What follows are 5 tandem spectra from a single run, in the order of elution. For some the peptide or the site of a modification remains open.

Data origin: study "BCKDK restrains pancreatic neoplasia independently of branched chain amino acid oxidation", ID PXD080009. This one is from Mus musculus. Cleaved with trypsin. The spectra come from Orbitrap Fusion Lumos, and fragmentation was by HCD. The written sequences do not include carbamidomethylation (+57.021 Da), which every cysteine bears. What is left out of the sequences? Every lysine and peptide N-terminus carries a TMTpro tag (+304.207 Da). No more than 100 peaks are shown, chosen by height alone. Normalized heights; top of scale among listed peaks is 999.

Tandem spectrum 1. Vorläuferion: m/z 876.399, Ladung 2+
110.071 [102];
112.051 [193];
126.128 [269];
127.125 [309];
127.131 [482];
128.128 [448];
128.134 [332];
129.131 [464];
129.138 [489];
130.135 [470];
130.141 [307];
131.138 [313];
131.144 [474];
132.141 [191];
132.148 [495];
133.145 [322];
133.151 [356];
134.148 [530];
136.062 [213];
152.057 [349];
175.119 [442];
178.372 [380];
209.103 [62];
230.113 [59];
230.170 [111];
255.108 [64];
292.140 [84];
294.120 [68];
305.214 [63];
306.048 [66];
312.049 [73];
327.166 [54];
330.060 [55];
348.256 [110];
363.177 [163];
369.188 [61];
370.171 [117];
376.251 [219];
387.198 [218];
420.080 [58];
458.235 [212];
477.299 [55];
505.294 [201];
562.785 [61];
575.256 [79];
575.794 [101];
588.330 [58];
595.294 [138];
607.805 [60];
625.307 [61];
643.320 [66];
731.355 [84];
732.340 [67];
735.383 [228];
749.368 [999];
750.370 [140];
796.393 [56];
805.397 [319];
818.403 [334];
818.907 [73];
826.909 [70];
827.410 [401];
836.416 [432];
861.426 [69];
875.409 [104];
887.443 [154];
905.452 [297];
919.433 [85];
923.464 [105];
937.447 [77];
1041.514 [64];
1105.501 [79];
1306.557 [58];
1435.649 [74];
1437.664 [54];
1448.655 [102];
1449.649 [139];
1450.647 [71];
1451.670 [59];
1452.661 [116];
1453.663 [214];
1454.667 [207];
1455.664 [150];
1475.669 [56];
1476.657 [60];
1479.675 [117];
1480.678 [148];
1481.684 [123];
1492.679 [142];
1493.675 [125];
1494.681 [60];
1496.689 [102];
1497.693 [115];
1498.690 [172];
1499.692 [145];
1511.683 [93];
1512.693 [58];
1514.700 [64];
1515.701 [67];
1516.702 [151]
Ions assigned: 110.071 [immonium H]; 126.128 [tag reporter]; 127.125 [tag reporter]; 127.131 [tag reporter]; 128.128 [tag reporter]; 128.134 [tag reporter]; 129.131 [tag reporter]; 129.138 [tag reporter]; 130.135 [tag reporter]; 130.141 [tag reporter]; 131.138 [tag reporter]; 131.144 [tag reporter]; 132.141 [tag reporter]; 132.148 [tag reporter]; 133.145 [tag reporter]; 133.151 [tag reporter]; 134.148 [tag reporter]; 175.119 [y1+]; 209.103 [int HA]; 292.140 [int PGH]; 305.214 [intact tag]; 348.256 [a1+]; 363.177 [int PGHA]; 369.188 [y3-H2O+]; 370.171 [y3-NH3+]; 376.251 [b1+]; 387.198 [y3+]; 458.235 [y4+]; 477.299 [a2+]; 505.294 [b2+]; 575.256 [int PGHAPD]; 588.330 [b3-H2O+]; 595.294 [y5+]; 731.355 [y7-H2O+]; 732.340 [y7-NH3+]; 735.383 [b4+]; 749.368 [y7+]; 750.370 [y7+ 13C]; 827.410 [prec-H3PO4++]; 905.452 [b6-H3PO4+]; 919.433 [y9-H3PO4+]
Rank 1: AETETS[+79.9663]PGHAPDR, 98%
Molecular formula: C63[13C]7H112N19[15N]2O29P | Protein: Transmembrane protein 51 (Tmem51, Q99LG1)

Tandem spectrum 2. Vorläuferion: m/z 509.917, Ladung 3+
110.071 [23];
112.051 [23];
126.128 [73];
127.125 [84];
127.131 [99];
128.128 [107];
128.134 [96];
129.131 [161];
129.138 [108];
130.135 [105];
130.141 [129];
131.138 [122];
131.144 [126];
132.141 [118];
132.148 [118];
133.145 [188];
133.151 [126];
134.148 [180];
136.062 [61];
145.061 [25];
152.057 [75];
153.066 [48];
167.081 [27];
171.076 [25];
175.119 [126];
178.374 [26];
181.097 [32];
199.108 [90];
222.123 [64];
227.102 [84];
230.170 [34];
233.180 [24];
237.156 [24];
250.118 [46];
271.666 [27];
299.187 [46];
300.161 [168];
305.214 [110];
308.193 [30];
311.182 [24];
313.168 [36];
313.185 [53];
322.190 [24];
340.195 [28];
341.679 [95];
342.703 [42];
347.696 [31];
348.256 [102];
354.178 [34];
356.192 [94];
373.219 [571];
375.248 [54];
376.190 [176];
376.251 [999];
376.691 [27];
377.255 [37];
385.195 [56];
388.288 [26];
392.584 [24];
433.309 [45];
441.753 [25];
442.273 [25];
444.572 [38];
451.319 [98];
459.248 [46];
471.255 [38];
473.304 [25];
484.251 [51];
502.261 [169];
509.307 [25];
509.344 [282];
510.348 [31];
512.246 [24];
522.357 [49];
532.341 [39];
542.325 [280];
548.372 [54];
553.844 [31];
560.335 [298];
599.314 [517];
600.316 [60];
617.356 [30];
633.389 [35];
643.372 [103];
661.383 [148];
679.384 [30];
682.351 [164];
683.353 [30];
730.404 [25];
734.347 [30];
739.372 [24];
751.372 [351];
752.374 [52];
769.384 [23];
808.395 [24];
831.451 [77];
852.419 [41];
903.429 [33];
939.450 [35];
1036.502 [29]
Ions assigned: 126.128 [tag reporter]; 127.125 [tag reporter]; 127.131 [tag reporter]; 128.128 [tag reporter]; 128.134 [tag reporter]; 129.131 [tag reporter]; 129.138 [tag reporter]; 130.135 [tag reporter]; 130.141 [tag reporter]; 131.138 [tag reporter]; 131.144 [tag reporter]; 132.141 [tag reporter]; 132.148 [tag reporter]; 133.145 [tag reporter]; 133.151 [tag reporter]; 134.148 [tag reporter]; 175.119 [y1+]; 181.097 [int PT-H2O]; 199.108 [int PT]; 227.102 [int PE]; 300.161 [y5++]; 305.214 [intact tag]; 341.679 [y6-H3PO4++]; 348.256 [a1+]; 356.192 [y3-NH3+]; 373.219 [y3+]; 376.251 [b1+]; 377.255 [b1+ 13C]; 385.195 [y7-H3PO4++]; 473.304 [b2+]; 484.251 [y4-H2O+]; 502.261 [y4+]; 532.341 [a3+]; 542.325 [b3-H2O+]; 560.335 [b3+]; 599.314 [y5+]; 600.316 [y5+ 13C]; 633.389 [a4+]; 643.372 [b4-H2O+]; 661.383 [b4+]; 682.351 [y6-H3PO4+]; 683.353 [y6-H3PO4+ 13C]; 730.404 [b5-H2O+]; 769.384 [y7-H3PO4+]; 831.451 [b6-H3PO4+]
Rank 1: APSTST[+79.9663]PEPTR, 99%
Molecular formula: C55[13C]7H104N15[15N]2O25P | Protein: Protein enabled homolog (Enah, Q03173)

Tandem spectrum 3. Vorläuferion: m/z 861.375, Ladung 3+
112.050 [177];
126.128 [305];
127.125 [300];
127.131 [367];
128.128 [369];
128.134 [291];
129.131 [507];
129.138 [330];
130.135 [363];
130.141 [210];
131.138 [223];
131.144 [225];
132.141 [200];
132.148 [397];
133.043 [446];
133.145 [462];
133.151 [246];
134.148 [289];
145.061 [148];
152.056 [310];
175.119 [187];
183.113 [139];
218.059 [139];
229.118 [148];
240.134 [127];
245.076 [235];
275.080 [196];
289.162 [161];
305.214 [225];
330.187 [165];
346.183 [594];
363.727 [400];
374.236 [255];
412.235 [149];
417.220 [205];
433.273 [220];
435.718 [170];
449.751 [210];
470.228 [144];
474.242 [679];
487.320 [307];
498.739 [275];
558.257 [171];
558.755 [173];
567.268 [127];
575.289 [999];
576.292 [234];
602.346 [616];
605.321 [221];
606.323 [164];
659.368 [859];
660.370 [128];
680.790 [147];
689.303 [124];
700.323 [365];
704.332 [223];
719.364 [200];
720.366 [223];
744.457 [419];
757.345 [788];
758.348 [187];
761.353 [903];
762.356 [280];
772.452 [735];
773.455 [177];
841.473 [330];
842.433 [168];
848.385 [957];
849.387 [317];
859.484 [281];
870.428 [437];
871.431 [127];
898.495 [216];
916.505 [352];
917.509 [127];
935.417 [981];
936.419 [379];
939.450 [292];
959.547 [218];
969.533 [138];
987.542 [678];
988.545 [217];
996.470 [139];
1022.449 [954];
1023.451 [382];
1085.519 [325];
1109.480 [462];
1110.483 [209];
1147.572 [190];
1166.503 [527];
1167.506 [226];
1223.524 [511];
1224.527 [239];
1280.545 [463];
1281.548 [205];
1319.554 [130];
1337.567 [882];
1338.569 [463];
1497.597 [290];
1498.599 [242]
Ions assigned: 126.128 [tag reporter]; 127.125 [tag reporter]; 127.131 [tag reporter]; 128.128 [tag reporter]; 128.134 [tag reporter]; 129.131 [tag reporter]; 129.138 [tag reporter]; 130.135 [tag reporter]; 130.141 [tag reporter]; 131.138 [tag reporter]; 131.144 [tag reporter]; 132.141 [tag reporter]; 132.148 [tag reporter]; 133.043 [immonium C(cam)]; 133.145 [tag reporter]; 133.151 [tag reporter]; 134.148 [tag reporter]; 145.061 [int SG]; 175.119 [y1+]; 218.059 [int CG]; 229.118 [int LD]; 275.080 [int CGG]; 289.162 [y3+]; 305.214 [intact tag]; 346.183 [y4+]; 417.220 [y5+]; 474.242 [y6+]; 487.320 [b2-H3PO4+]; 558.257 [y7-NH3+]; 575.289 [y7+]; 576.292 [y7+ 13C]; 602.346 [b3-H3PO4+]; 659.368 [b4-H3PO4+]; 660.370 [b4-H3PO4+ 13C]; 700.323 [b3+]; 704.332 [y8+]; 757.345 [b4+]; 758.348 [b4+ 13C]; 761.353 [y9+]; 762.356 [y9+ 13C]; 772.452 [b5-H3PO4+]; 773.455 [b5-H3PO4+ 13C]; 842.433 [a5+]; 848.385 [y10+]; 849.387 [y10+ 13C]; 859.484 [b6-H3PO4+]; 870.428 [b5+]; 871.431 [b5+ 13C]; 916.505 [b7-H3PO4+]; 917.509 [b7-H3PO4+ 13C]; 935.417 [y11+]; 936.419 [y11+ 13C]; 939.450 [b6-H2O+]; 987.542 [b8-H3PO4+]; 988.545 [b8-H3PO4+ 13C]; 996.470 [b7-H2O+]; 1022.449 [y12+]; 1023.451 [y12+ 13C]; 1085.519 [b8+]; 1109.480 [y13+]; 1110.483 [y13+ 13C]; 1147.572 [b9-H3PO4+]; 1166.503 [y14+]; 1167.506 [y14+ 13C]; 1223.524 [y15+]; 1224.527 [y15+ 13C]; 1280.545 [y16+]; 1281.548 [y16+ 13C]; 1319.554 [y17-H2O+]; 1337.567 [y17+]; 1338.569 [y17+ 13C]; 1497.597 [y18+]; 1498.599 [y18+ 13C]
Rank 1: S[+79.9663]LDGLSGACGGGGSSSSGETGAGGGR, 99%
Molecular formula: C90[13C]7H162N31[15N]2O45PS | Protein: BLOC-1-related complex subunit 6 (Borcs6, Q9D6W8)

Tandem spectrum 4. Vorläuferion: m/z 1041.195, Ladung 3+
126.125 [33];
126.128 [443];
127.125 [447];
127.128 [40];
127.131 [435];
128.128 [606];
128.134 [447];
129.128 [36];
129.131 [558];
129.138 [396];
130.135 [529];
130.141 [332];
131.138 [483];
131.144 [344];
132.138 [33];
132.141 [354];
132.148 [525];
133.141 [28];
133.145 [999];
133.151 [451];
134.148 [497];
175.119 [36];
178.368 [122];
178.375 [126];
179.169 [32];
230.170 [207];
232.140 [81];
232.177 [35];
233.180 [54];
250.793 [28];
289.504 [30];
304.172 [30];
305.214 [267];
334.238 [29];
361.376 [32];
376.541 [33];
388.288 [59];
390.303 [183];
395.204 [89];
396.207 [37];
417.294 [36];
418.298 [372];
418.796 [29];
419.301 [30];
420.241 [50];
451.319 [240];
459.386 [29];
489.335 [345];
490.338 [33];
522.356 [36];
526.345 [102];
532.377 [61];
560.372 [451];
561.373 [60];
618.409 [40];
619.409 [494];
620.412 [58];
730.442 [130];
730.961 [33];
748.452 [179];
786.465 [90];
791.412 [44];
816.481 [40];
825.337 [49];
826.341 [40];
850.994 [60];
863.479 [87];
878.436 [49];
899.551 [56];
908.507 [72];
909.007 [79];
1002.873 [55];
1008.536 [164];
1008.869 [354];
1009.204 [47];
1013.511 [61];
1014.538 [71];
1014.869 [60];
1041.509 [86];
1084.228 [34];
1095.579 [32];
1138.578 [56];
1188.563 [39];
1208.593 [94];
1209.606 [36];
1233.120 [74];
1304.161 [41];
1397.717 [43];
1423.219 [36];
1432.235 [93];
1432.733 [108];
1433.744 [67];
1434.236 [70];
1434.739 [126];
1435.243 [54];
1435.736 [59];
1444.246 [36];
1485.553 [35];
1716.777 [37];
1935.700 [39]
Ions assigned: 126.125 [tag reporter]; 126.128 [tag reporter]; 127.125 [tag reporter]; 127.128 [tag reporter]; 127.131 [tag reporter]; 128.128 [tag reporter]; 128.134 [tag reporter]; 129.128 [tag reporter]; 129.131 [tag reporter]; 129.138 [tag reporter]; 130.135 [tag reporter]; 130.141 [tag reporter]; 131.138 [tag reporter]; 131.144 [tag reporter]; 132.138 [tag reporter]; 132.141 [tag reporter]; 132.148 [tag reporter]; 133.141 [tag reporter]; 133.145 [tag reporter]; 133.151 [tag reporter]; 134.148 [tag reporter]; 305.214 [intact tag]; 390.303 [a1+]; 418.298 [b1+]; 419.301 [b1+ 13C]; 451.319 [y1+]; 489.335 [b2+]; 490.338 [b2+ 13C]; 522.356 [y2+]; 532.377 [a3+]; 560.372 [b3+]; 561.373 [b3+ 13C]; 619.409 [y3+]; 620.412 [y3+ 13C]; 730.442 [y4-H2O+]; 748.452 [y4+]; 786.465 [b5+]; 816.481 [b10++]; 850.994 [b11-H3PO4++]; 863.479 [y5+]; 899.551 [b6+]; 908.507 [b12-H3PO4++]; 909.007 [b12-H3PO4++ 13C]; 1008.536 [prec-H3PO4+++]; 1008.869 [prec-H3PO4+++ 13C]; 1009.204 [prec-H3PO4+++ 13C2]; 1138.578 [b16-H3PO4++]; 1208.593 [y8+]; 1209.606 [y8+ 13C]
Rank 1: IAAPELQKGDS[+79.9663]DSEEDEPAK, 99%
Molecular formula: C112[13C]21H217N26[15N]6O50P | Protein: Papillary Renal Cell carcinoma (Translocation-associated) (Prcc, Q9EQC8)

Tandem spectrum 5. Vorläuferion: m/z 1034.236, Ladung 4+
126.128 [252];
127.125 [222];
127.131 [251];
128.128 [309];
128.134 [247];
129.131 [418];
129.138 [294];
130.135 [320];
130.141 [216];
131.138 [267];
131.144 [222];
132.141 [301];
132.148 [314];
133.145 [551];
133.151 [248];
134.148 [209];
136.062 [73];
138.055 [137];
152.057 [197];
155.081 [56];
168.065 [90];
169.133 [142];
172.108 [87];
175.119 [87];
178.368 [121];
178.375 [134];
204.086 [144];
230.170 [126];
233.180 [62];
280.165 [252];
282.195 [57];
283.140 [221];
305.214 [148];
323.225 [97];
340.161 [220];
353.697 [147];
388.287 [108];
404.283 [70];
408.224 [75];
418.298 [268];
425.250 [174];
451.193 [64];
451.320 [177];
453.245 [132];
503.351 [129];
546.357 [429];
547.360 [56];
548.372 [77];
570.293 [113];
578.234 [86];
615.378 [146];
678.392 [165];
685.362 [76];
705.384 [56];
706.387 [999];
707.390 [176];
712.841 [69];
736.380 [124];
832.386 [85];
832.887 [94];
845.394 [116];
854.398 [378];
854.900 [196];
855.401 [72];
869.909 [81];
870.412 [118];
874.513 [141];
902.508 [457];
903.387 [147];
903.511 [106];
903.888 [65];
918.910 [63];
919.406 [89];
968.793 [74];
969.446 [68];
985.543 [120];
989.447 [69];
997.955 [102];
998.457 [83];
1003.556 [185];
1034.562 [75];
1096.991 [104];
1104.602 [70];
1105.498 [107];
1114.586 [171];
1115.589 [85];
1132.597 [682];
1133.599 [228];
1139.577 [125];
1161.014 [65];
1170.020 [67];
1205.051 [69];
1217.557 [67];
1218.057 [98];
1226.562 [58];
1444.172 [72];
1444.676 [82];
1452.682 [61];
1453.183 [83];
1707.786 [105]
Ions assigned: 126.128 [tag reporter]; 127.125 [tag reporter]; 127.131 [tag reporter]; 128.128 [tag reporter]; 128.134 [tag reporter]; 129.131 [tag reporter]; 129.138 [tag reporter]; 130.135 [tag reporter]; 130.141 [tag reporter]; 131.138 [tag reporter]; 131.144 [tag reporter]; 132.141 [tag reporter]; 132.148 [tag reporter]; 133.145 [tag reporter]; 133.151 [tag reporter]; 134.148 [tag reporter]; 155.081 [int PG]; 175.119 [y1+]; 283.140 [int PGQ]; 305.214 [intact tag]; 340.161 [int PGQG]; 418.298 [b1+]; 453.245 [int PGQGI]; 546.357 [b2+]; 547.360 [b2+ 13C]; 570.293 [y6++]; 578.234 [y4+]; 678.392 [a3+]; 706.387 [b3+]; 707.390 [b3+ 13C]; 712.841 [y9-H3PO4++]; 854.398 [y12-H3PO4++]; 854.900 [y12-H3PO4++ 13C]; 855.401 [y12-H3PO4++ 13C2]; 874.513 [a5+]; 902.508 [b5+]; 903.387 [y12++]; 903.511 [b5+ 13C]; 903.888 [y12++ 13C]; 969.446 [y14-H3PO4++]; 985.543 [b6-H2O+]; 997.955 [y15-H3PO4++]; 998.457 [y15-H3PO4++ 13C]; 1003.556 [b6+]; 1104.602 [a7+]; 1105.498 [y17-H3PO4++]; 1114.586 [b7-H2O+]; 1115.589 [b7-H2O+ 13C]; 1132.597 [b7+]; 1133.599 [b7+ 13C]; 1139.577 [y6+]; 1170.020 [y18-H3PO4++]; 1226.562 [y19-H3PO4++]; 1452.682 [y24-H3PO4++]; 1453.183 [y24-H3PO4++ 13C]; 1707.786 [y12-H3PO4+]
Rank 1: LQCPVTEPGQGILENTGTEPGETS[+79.9663]DKECNER, 60% or LQCPVTEPGQGILENTGTEPGET[+79.9663]SDKECNER, 40%
Protein: Splicing regulator SDE2 (Sde2, Q8K1J5)